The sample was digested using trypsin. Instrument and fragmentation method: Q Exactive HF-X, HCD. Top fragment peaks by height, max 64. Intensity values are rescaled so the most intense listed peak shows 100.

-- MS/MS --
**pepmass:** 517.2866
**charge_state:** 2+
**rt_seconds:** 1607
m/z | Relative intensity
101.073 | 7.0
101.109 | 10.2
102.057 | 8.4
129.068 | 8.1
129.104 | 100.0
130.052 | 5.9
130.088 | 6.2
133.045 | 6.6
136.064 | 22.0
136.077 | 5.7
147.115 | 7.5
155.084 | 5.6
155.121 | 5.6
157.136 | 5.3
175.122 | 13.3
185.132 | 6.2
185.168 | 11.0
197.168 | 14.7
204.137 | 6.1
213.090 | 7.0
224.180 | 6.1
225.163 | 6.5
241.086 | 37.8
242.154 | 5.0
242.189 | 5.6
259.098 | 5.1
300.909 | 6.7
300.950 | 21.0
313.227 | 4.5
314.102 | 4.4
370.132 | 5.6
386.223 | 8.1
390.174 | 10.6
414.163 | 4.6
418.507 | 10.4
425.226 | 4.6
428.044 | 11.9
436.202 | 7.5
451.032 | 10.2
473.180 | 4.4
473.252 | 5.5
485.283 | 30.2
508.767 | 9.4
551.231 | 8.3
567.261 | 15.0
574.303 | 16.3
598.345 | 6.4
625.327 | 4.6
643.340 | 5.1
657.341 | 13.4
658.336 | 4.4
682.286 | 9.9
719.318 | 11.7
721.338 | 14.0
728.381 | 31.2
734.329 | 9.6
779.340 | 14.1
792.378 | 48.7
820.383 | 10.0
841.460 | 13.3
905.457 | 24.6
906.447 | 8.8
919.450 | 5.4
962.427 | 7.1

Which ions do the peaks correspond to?
ion	m/z
a1	101.109
y1	175.122
b2-H2O	224.180
b2-NH3	225.163
internal-LAG	242.154
b2	242.189
b3	313.227
y3	436.202
prec-CH4SO++	485.283
prec-NH3++	508.767
y4	551.231
y6-CH4SO	657.341
y6	721.338
b7-NH3	728.381
y7	792.378
y8-CH4SO	841.460
y8	905.457

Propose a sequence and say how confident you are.
KLAGIDM(+15.99)NR
Confidence: 99%

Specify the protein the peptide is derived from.
Large ribosomal subunit protein bL20 (rplT, A0A1D2LY64, Brochothrix thermosphacta), residues 84 to 92.

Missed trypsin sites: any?
Count: 1. Location: after K1.